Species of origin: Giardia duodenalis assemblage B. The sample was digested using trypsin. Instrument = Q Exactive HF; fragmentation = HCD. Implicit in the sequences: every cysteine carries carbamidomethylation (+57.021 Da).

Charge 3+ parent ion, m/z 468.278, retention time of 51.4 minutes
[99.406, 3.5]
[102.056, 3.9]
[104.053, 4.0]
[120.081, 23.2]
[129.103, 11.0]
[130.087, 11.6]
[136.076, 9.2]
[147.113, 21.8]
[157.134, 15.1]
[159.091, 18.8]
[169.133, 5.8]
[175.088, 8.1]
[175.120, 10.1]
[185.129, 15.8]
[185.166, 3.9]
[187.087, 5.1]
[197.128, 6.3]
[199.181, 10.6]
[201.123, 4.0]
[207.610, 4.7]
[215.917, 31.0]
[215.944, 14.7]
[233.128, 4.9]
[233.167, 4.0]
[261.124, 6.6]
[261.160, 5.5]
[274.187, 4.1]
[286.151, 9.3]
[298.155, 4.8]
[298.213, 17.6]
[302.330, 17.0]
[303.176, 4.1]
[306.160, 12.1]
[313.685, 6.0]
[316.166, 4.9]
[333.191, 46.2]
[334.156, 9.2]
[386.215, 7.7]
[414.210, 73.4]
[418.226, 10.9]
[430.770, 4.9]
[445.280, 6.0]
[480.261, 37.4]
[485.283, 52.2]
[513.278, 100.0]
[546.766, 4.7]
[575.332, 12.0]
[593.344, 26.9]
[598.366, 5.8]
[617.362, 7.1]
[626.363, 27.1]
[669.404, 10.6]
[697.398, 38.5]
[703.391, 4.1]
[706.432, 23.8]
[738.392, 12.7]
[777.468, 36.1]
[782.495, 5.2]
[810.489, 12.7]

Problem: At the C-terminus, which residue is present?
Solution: Lysine, K.

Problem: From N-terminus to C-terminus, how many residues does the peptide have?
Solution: It contains 11 residues.

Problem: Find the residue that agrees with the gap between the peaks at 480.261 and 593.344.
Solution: Difference 113.083, in line with leucine or isoleucine (L/I) (residue mass 113.084).

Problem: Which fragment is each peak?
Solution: 513.278 -> b4, 414.210 -> b3, 485.283 -> a4, 333.191 -> y2, 697.398 -> b6, 480.261 -> y3, 777.468 -> y6, 626.363 -> b5, 593.344 -> y4, 706.432 -> y5, 120.081 -> imm. F, 147.113 -> y1, 159.091 -> imm. W, 298.213 -> internal-LAL, 185.129 -> internal-LA, 157.134 -> internal-LA-CO, 810.489 -> b7, 306.160 -> internal-FW-CO, 575.332 -> y4-H2O, 130.087 -> y1-NH3, 129.103 -> y1-H2O, 669.404 -> a6, 286.151 -> b2, 334.156 -> internal-FW, 386.215 -> a3, 313.685 -> b5(2+), 445.280 -> internal-ALIF, 598.366 -> a5, 261.160 -> internal-IF, 316.166 -> y2-NH3, 207.610 -> b3(2+), 233.167 -> internal-IF-CO, 102.056 -> imm. E

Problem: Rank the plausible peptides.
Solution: REQVLALIFWK
Posterior probability: 99%